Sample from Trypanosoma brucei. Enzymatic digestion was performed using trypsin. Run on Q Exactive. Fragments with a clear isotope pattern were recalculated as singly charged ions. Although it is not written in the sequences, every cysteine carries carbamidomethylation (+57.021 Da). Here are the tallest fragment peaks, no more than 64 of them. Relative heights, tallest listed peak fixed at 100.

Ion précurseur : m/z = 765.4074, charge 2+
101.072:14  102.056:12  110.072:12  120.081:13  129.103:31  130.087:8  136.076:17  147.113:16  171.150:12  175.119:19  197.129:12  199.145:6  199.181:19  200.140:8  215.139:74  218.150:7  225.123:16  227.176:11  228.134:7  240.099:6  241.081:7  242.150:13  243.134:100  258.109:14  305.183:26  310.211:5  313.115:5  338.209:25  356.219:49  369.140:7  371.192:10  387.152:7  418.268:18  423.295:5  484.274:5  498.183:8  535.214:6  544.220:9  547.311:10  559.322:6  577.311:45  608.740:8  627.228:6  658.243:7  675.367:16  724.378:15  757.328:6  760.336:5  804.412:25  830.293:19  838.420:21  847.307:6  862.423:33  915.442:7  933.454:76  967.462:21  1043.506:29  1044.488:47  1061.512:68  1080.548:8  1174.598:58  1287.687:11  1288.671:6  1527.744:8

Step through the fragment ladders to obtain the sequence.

With m/z 765.4074 and charge 2+, the precursor has a neutral mass of 1528.800 Da.

y-ion ladder, read starting at the C-terminus, from H2O plus a proton (19.018):
y1 147.113: +128.095 = K
y2 218.150: +71.037 = A
y3 305.183: +87.033 = S
y4 418.268: +113.085 = L/I
y5 547.311: +129.043 = E
y6 675.367: +128.056 = Q
y7 804.412: +129.045 = E
y8 933.454: +129.042 = E
y9 1061.512: +128.058 = Q
y10 1174.598: +113.086 = L/I
y11 1287.687: +113.089 = L/I
Subtracting the last y ion from MH+: 242.12 = possibly E + L/I, or K + N, or N + Q

b ions read from the N-terminal end; the starting point is a proton (1.007):
b2 243.134: +242.127 = possibly E + L/I, or K + N
b3 356.219: +113.085 = L/I

That gives (242.127 Da)LLQEEQELSAK; these steps do not settle the rest. L is written for L/I.

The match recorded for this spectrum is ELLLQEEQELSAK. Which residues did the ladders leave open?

- EL: calculated 242.127, observed 242.127
Total: 1528.798 Da calculated, 1528.800 Da from the precursor.

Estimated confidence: near certain
Explained peaks: 101.072 = immonium Q; 102.056 = a1; 129.103 = y1-H2O; 130.087 = y1-NH3; 147.113 = y1; 199.181 = internal-LL-CO; 200.140 = y2-H2O; 215.139 = a2; 218.150 = y2; 225.123 = b2-H2O; 227.176 = internal-LL; 240.099 = internal-QE-H2O; 242.150 = internal-LQ; 243.134 = b2; 258.109 = internal-QE; 305.183 = y3; 338.209 = b3-H2O; 356.219 = b3; 369.140 = internal-QEE-H2O; 371.192 = internal-LQE; 387.152 = internal-QEE; 418.268 = y4; 484.274 = internal-LLQE; 547.311 = y5; 675.367 = y6; 804.412 = y7; 838.420 = b7-NH3; 915.442 = y8-H2O; 933.454 = y8; 1043.506 = y9-H2O; 1044.488 = y9-NH3; 1061.512 = y9; 1174.598 = y10; 1287.687 = y11